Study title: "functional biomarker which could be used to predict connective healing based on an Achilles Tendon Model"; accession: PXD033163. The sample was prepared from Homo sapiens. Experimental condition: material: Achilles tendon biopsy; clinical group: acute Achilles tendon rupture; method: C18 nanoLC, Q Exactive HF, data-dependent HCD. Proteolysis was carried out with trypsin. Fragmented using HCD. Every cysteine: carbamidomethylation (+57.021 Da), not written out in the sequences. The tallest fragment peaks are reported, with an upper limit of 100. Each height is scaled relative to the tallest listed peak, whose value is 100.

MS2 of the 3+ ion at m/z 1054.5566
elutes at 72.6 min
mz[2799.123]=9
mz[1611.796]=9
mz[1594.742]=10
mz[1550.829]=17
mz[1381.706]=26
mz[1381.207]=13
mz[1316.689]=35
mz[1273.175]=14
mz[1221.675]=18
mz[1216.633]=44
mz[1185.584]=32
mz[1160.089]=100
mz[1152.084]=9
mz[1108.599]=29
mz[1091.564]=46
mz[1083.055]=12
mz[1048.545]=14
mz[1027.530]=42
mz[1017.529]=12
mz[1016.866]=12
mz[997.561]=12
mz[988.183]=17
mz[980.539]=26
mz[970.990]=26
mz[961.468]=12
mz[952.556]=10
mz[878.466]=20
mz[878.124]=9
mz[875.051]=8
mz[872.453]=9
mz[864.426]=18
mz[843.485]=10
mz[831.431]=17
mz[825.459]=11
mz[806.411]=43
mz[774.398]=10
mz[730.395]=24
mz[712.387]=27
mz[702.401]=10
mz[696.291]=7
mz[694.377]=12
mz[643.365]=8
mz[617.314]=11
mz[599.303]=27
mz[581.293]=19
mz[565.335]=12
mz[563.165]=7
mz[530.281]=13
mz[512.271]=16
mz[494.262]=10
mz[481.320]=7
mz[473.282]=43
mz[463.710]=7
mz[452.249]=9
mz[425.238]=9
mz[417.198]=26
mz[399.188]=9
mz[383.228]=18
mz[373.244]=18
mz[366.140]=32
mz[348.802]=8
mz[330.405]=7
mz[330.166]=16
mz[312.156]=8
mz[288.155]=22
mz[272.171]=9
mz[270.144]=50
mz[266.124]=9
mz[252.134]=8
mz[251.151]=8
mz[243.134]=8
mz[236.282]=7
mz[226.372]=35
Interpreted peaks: 473.282 = y4 | 831.431 = y7 +TQE | 1185.584 = y10 +PQE | 806.411 = y14++ | 970.990 = y17++ +TLD | 1027.530 = y18++ +L | 1091.564 = y19++ +Q | 1160.089 = y20++ +H | 1273.175 = y22++ +LL | 1316.689 = y23++ +S | 1381.207 = y24++ +E | 1016.866 = y27+++ +SSL | 288.155 = b3 +LSS | 530.281 = b5 +LE | 617.314 = b6 +S | 730.395 = b7 +L | 843.485 = b8 +L | 980.539 = b9 +H | 1108.599 = b10 +Q | 1221.675 = b11 +L | 1550.829 = b14 +TLD | 1216.633 = b22++ | 1083.055 = y19-NH3++ | 270.144 = b3-H2O | 383.228 = b4-H2O | 512.271 = b5-H2O | 599.303 = b6-H2O | 712.387 = b7-H2O | 702.401 = a7 | 1048.545 = p-H2O+++ | 243.134 = int(LE) | 251.151 = int(LH) | 266.124 = int(HQ) | 312.156 = int(SLE-H2O) | 330.166 = int(SLE) | 417.198 = int(SSLE) | 1381.706 = y24++ isotope
Shortlist: {"LSSLESLLHQLTLDQAARPQETQEGLQR": 0.99}
Modifications: none | Monoisotopic mass: 3160.6477 Da | Precursor mass error: +0.1 ppm